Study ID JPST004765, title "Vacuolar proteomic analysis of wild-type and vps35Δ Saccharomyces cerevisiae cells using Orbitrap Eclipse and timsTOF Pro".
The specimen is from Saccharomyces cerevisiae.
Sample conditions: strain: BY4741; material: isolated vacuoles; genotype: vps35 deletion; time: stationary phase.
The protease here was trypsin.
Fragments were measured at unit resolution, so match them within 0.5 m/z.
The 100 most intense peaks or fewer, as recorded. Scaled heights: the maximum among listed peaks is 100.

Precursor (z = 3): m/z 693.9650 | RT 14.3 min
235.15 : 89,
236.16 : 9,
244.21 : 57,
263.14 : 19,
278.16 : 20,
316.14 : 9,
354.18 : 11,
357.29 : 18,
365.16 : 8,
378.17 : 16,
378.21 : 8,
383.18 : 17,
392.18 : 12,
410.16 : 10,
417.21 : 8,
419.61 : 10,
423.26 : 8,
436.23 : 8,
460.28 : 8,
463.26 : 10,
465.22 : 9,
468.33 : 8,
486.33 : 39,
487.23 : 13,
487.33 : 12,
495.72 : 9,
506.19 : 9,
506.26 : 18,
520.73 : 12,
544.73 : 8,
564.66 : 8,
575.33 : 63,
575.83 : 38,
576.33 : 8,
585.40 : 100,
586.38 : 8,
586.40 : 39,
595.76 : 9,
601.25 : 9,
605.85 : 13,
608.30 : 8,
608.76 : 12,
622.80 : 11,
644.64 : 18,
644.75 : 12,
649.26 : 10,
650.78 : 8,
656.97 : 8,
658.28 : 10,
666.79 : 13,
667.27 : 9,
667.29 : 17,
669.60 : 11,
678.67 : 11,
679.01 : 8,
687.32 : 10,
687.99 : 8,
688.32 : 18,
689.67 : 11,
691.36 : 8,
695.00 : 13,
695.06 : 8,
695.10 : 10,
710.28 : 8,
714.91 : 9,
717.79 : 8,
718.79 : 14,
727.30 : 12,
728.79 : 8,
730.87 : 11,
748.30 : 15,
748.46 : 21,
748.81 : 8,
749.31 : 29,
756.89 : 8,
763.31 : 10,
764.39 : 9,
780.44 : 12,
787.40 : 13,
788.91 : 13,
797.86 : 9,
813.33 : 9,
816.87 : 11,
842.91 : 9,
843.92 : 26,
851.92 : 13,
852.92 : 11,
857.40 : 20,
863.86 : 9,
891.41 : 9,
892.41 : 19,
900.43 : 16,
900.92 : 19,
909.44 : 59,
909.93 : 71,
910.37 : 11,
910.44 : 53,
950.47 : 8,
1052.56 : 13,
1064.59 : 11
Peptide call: DFDENHEESN(+0.98)NYVEIPK (confidence 0.50); alternatively DFDENHEESNN(+0.98)YVEIPK (confidence 0.35); alternatively DFDEN(+0.98)HEESNNYVEIPK (confidence 0.15)
The site of the modification is ambiguous.
Taxon: Saccharomyces cerevisiae; Observed mass: 2078.873 Da
Explained peaks under the best match:
585.40  y5
235.15  a2
909.44  y15²⁺
244.21  y2
486.33  y4
748.46  y6
263.14  b2
357.29  y3
378.17  b3
748.30  b12²⁺
787.40  y13²⁺
851.92  y14²⁺
666.79  b11²⁺
487.23  y4 M+1
1064.59  y9
797.86  b13²⁺
468.33  y4-H2O
586.38  y5 M+1
687.99  precursor-H2O³⁺